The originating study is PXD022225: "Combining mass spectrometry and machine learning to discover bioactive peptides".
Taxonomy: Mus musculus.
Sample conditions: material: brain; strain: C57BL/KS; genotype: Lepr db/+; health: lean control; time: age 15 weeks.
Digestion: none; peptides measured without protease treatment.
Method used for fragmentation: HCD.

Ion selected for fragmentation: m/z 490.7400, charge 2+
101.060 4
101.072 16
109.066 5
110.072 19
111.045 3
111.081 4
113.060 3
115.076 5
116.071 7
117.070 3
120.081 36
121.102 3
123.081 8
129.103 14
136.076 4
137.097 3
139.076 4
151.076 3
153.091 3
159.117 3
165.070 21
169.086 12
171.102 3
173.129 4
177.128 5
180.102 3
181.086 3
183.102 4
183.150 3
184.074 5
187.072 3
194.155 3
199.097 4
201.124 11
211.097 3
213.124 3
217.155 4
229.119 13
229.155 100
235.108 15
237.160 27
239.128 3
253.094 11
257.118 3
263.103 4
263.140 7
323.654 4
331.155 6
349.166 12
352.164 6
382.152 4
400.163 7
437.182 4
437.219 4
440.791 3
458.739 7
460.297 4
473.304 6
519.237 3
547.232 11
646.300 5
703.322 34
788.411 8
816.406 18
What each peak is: {"120.081": "immonium F", "703.322": "b6", "165.070": "y1", "110.072": "immonium H", "816.406": "b7", "101.072": "y1-CH4SO", "253.094": "b2", "547.232": "b4", "788.411": "a7", "458.739": "p-CH4SO++", "400.163": "b3", "352.164": "b6++", "646.300": "b5", "382.152": "b3-H2O", "323.654": "b5++", "519.237": "a4"}
Candidates, best first:
1. HDFFVGLM(+15.99)-(-0.98) | confident, 99%
PTMs: oxidation on M8 and amidation on the C-terminus
Calculated monoisotopic mass: 979.4586 Da
Mass error: +7.0 ppm
Explained intensity: 37%
Protein: Tachykinin-3 (Tac3, P55099)
Location: 84-91
Taxon: Mus musculus